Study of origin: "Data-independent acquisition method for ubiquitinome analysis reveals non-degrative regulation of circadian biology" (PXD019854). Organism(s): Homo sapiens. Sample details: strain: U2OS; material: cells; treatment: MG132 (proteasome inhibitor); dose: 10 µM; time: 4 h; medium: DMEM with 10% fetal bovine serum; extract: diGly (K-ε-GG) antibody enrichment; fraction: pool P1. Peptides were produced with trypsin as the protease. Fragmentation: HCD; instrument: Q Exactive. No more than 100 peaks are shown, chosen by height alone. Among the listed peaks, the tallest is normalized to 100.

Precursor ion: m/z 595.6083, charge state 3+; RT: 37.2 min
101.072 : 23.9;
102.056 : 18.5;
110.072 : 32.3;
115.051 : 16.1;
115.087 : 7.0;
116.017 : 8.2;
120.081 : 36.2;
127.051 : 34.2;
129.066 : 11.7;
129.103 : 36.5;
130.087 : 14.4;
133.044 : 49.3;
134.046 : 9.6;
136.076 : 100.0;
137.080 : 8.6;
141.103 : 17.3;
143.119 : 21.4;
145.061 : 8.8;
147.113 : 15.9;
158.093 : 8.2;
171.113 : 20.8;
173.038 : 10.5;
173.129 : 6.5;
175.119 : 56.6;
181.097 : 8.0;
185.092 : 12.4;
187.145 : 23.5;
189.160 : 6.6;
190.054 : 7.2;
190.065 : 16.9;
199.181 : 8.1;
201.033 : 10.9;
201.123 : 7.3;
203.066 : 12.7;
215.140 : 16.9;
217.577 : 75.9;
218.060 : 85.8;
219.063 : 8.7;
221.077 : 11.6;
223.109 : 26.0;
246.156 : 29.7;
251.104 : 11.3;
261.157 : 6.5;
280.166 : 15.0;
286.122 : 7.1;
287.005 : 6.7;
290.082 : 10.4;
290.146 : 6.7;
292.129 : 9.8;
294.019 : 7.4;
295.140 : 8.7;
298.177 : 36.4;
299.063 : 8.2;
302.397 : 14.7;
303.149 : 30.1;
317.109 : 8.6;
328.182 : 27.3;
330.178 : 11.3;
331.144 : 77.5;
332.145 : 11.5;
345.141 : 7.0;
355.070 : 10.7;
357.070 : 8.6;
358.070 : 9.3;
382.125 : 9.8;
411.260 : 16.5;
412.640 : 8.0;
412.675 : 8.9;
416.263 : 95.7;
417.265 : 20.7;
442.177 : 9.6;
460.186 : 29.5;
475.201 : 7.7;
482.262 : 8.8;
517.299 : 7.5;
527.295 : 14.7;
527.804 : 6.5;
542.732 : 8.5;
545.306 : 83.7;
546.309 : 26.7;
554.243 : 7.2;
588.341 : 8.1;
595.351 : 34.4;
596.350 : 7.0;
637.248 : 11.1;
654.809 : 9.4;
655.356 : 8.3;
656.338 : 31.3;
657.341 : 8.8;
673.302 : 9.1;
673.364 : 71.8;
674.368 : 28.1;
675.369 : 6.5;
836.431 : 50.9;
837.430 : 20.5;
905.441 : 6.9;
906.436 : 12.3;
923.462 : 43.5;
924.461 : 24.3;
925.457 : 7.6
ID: C(+57.02)GIEC(+57.02)K(+114.04)SYQEGLAR, secure, 99%
Modified residues: carbamidomethylation on C1, carbamidomethylation on C5 and a diglycine remnant of ubiquitin on K6; Elemental formula: C72H117N23O26S2; Monoisotopic mass: 1783.7982 Da; Explained intensity: 63%; Cleavages seen: 10 of 13; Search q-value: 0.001; Source protein: Protein AAR2 homolog (AAR2, Q9Y312); Protein positions: 181-194; Neutral mass: 1783.803 Da
What each peak is: 136.076 imm. Y | 416.263 y4 | 218.060 b2 | 545.306 y5 | 331.144 b3 | 673.364 y6 | 175.119 y1 | 836.431 y7 | 133.044 a1 | 923.462 y8 | 656.338 y6-17 | 303.149 a3 | 246.156 y2 | 460.186 b4 | 674.368 y6 iso1 | 328.182 y6-18(2+) | 546.309 y5 iso1 | 223.109 int SY-28 | 924.461 y8 iso1 | 101.072 imm. Q | 143.119 int GI-28 | 171.113 int GI | 417.265 y4 iso1 | 837.430 y7 iso1 | 102.056 imm. E | 190.065 a2 | 527.295 y5-18 | 906.436 y8-17 | 332.145 b3 iso1 | 330.178 int K(+114.04)S | 251.104 int SY | 290.082 int EC(+57.02) | 292.129 int YQ | 134.046 a1 iso1 | 442.177 b4-18 | 654.809 y10-17(2+) | 657.341 y6-17 iso1 | 219.063 b2 iso1 | 137.080 imm. Y iso1 | 655.356 y6-18 | 158.093 y1-17 | 475.201 b7(2+) | 925.457 y8 iso2 | 905.441 y8-18 | 675.369 y6 iso2